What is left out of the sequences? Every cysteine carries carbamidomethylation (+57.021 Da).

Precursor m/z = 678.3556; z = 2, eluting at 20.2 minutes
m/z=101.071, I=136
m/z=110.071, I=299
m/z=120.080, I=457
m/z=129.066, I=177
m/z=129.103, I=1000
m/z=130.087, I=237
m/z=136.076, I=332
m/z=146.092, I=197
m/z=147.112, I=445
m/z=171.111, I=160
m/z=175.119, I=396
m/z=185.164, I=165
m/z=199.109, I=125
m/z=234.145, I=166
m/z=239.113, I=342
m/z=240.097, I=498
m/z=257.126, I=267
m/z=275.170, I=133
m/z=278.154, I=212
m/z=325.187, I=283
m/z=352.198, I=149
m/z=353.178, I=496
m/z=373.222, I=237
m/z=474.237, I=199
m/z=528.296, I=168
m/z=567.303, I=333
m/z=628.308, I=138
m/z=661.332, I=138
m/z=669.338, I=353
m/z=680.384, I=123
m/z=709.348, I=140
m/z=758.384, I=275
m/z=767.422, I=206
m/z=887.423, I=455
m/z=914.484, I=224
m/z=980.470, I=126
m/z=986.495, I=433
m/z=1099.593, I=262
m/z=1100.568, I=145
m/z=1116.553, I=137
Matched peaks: 147.112: y1 +K; 278.154: y2 +M; 528.296: y4 +HL; 758.384: y6 +TE; 887.423: y7 +E; 986.495: y8 +V; 1099.593: y9 +I; 257.126: b2 +QQ; 129.103: y1-H2O; 130.087: y1-NH3; 239.113: b2-H2O; 240.097: b2-NH3; 352.198: b3-H2O; 353.178: b3-NH3; 474.237: b8-H2O^2; 101.071: a1; 669.338: prec-H2O^2; 110.071: H immonium
Possible peptides:
1. QQIVETEHLMK [0.99]
Mods: none
Formula: C58H98N16O19S
Precursor error: +3.8 ppm
Precursor neutral mass: 1354.697 Da

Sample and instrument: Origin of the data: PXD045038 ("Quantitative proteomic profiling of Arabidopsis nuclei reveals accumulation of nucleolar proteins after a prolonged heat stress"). Sample source (organism): Arabidopsis thaliana. Sample conditions: strain: Col-0; material: seedling nuclei; time: 15-day-old seedlings; medium: MS medium with 1% sucrose; extract: nuclear protein extract. Proteolytic enzyme: trypsin. Instrument of acquisition: Q Exactive Plus.